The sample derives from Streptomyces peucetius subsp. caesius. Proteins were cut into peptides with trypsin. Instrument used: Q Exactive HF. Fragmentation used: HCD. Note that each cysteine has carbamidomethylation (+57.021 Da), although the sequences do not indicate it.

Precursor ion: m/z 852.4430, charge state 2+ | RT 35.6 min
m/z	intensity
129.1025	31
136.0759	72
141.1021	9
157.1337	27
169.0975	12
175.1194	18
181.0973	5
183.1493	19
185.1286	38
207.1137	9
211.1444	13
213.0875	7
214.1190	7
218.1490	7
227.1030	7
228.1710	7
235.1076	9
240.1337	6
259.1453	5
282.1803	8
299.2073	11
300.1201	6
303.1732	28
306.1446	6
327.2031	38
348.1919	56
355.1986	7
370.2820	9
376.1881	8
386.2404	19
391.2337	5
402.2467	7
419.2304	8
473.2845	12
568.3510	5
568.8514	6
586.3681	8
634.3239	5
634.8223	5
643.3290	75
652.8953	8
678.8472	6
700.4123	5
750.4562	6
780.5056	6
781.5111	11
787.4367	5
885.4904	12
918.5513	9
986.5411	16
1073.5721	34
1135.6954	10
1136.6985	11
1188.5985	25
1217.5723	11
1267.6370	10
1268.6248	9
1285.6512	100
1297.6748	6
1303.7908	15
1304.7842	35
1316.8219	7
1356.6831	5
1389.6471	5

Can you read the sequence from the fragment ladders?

A neutral mass of 1702.871 Da follows from the precursor at m/z 852.4430 with charge 2+.

y ladder, read from the C-terminal end, beginning with water plus a proton (19.018):
y1 175.1194: +156.1016 = R
y3 402.2467: +227.1273 = a gap that may be A + R, or L/I + N, or Q + V (this step gives no order)
y4 473.2845: +71.0378 = A
y5 586.3681: +113.0836 = L/I
y6 700.4123: +114.0442 = N
y8 885.4904: +185.0781 = a gap that may be A + N, or G + Q (this step gives no order)
y9 986.5411: +101.0507 = T
y10 1073.5721: +87.0310 = S
y11 1188.5985: +115.0264 = tentatively D
y12 1285.6512: +97.0527 = P
y13 1356.6831: +71.0319 = A
Beyond the last y ion, up to the whole peptide (MH+): 347.20 = residues not identified by this step

b-ion ladder, read starting at the N-terminus, from a single proton (1.007):
b2 185.1286: +184.1213 = a gap that may be A + L/I (this step gives no order)
b3 348.1919: +163.0633 = Y
b4 419.2304: +71.0385 = A

These steps get as far as <184.1213>YAP<115.0264>ST<185.0781>NLA<227.1273>R, leaving the gaps open. Leu and Ile weigh the same, so both are written L.

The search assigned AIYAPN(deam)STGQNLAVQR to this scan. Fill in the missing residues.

AI weighs 184.121, for the gap of 184.1213.
N(deam) weighs 115.027, for the gap of 115.0264.
GQ weighs 185.080, for the gap of 185.0781.
VQ weighs 227.127, for the gap of 227.1273.
Total: 1702.864 Da calculated, 1702.871 Da from the precursor.

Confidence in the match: firm
Ions assigned:
136.0759 imm(Y)
141.1021 internal AP-28
157.1337 a2
169.0975 internal AP
175.1194 y1
185.1286 b2
207.1137 internal YA-28
213.0875 internal PN(deam)
235.1076 internal YA
300.1201 internal PN(deam)S
348.1919 b3
391.2337 a4
402.2467 y3
419.2304 b4
473.2845 y4
586.3681 y5
634.3239 y12-18(2+)
634.8223 y12-17(2+)
643.3290 y12(2+)
678.8472 y13(2+)
700.4123 y6
885.4904 y8
986.5411 y9
1073.5721 y10
1188.5985 y11
1267.6370 y12-18
1268.6248 y12-17
1285.6512 y12
1356.6831 y13